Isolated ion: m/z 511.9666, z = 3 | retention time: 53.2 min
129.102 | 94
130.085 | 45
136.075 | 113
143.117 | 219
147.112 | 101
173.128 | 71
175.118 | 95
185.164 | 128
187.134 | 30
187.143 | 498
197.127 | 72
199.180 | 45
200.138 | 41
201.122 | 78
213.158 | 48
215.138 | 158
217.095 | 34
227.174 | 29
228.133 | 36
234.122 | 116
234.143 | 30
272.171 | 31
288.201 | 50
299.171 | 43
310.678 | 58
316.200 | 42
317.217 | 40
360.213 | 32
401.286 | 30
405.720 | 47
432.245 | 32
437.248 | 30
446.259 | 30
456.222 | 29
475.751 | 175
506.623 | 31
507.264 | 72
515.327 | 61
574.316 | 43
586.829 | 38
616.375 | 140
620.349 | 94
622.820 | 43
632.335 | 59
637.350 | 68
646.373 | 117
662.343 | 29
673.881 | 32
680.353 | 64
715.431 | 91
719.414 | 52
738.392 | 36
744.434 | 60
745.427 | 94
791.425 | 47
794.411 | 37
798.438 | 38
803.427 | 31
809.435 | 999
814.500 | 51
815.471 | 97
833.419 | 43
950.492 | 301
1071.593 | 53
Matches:
1. (cam)-LQAHLVAQTNLLR (confidence 0.70)
2. something unlisted (confidence 0.30)
Fragment assignments: 143.117 = a1 | 175.118 = y1 | 288.201 = y2 | 299.171 = b2 | 310.678 = b5²⁺ | 360.213 = b6²⁺ | 401.286 = y3 | 507.264 = b4 | 515.327 = y4 | 616.375 = y5 | 620.349 = b5 | 673.881 = y12-NH3²⁺ | 719.414 = b6 | 744.434 = y6 | 798.438 = y7-NH3 | 815.471 = y7

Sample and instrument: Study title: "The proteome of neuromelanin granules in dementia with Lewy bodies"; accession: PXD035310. Sample: Homo sapiens. Exploratory study of the proteome of neuromelanin granules and the surrounding substantia nigra tissue, isolated by laser microdissection from post-mortem brains of dementia with Lewy bodies cases and healthy controls. Global label-free data-dependent proteomics was validated by targeted parallel reaction monitoring. Proteins were subjected to digestion with trypsin. Tandem mass spectra were obtained on Orbitrap Fusion Lumos by means of HCD fragmentation.